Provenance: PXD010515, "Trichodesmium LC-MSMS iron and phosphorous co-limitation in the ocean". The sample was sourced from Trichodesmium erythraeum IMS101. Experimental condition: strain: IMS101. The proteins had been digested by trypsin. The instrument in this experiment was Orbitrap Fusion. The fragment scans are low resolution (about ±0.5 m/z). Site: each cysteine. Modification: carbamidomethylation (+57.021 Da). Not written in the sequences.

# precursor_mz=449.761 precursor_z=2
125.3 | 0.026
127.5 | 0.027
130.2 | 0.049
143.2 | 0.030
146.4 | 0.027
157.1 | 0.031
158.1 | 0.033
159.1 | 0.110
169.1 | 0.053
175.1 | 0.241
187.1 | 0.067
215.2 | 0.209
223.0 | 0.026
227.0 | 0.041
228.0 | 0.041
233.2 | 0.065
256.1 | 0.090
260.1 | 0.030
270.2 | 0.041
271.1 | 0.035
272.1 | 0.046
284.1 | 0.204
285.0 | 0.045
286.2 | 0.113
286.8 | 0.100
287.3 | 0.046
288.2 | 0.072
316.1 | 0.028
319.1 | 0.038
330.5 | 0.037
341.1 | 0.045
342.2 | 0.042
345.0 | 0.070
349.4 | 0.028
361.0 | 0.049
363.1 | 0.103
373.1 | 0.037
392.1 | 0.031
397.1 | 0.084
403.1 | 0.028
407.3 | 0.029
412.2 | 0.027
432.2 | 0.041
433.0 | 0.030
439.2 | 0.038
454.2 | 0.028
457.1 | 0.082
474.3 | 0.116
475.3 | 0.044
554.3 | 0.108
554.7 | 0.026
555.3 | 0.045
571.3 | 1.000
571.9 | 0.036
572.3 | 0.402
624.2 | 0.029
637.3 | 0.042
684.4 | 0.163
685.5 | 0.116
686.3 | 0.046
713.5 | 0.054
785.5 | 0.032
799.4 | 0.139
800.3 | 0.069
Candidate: VDIPWIR
Chance of being right: 0.99
Runners-up: none found
Modified residues: none; Monoisotopic mass: 897.5072 Da; Explained intensity: 51%; Source protein: Ribosomal protein uS12 methylthiotransferase RimO (rimO, Q10Y85); Residues: 223-229; Protein's organism: Trichodesmium erythraeum; Precursor neutral mass: 897.507 Da
Fragment ions: 157.1 (y1-H2O) | 158.1 (y1-NH3) | 159.1 (W immonium) | 175.1 (y1) | 187.1 (a2) | 215.2 (b2) | 270.2 (y2-H2O) | 286.2 (y4²⁺) | 288.2 (y2) | 407.3 (b4-H2O) | 457.1 (y3-NH3) | 474.3 (y3) | 475.3 (y3 13C) | 554.3 (y4-NH3) | 571.3 (y4) | 684.4 (y5) | 799.4 (y6) | 800.3 (y6 13C)